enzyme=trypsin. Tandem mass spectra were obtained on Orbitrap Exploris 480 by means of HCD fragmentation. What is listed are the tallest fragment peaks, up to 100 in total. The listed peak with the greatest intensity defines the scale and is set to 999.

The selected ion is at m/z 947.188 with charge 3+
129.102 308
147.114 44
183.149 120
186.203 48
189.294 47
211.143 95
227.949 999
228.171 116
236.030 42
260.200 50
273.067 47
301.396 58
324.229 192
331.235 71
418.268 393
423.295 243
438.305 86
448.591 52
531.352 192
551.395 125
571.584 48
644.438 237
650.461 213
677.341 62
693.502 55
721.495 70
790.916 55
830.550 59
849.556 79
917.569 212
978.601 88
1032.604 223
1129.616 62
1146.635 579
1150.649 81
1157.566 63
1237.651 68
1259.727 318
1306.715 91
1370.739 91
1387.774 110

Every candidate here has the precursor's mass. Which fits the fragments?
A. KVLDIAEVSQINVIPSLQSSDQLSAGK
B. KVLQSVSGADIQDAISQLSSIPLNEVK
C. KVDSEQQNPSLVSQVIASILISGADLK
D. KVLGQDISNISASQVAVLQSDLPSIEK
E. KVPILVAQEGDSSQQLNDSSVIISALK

Answer: E, KVPILVAQEGDSSQQLNDSSVIISALK.

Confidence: 99%
Peaks accounted for: 129.102 y1-H2O, 147.114 y1, 211.143 b2-NH3, 228.171 b2, 260.200 y2, 324.229 PIL internal, 331.235 y3, 418.268 y4, 423.295 VPIL internal, 438.305 b4, 531.352 y5, 551.395 b5, 644.438 y6, 650.461 b6, 693.502 a7, 721.495 b7, 790.916 b15^2+, 830.550 y8, 849.556 b8, 917.569 y9, 978.601 b9, 1032.604 y10, 1129.616 y11-NH3, 1146.635 y11, 1150.649 b11, 1259.727 y12, 1306.715 y25^2+, 1370.739 y13-NH3, 1387.774 y13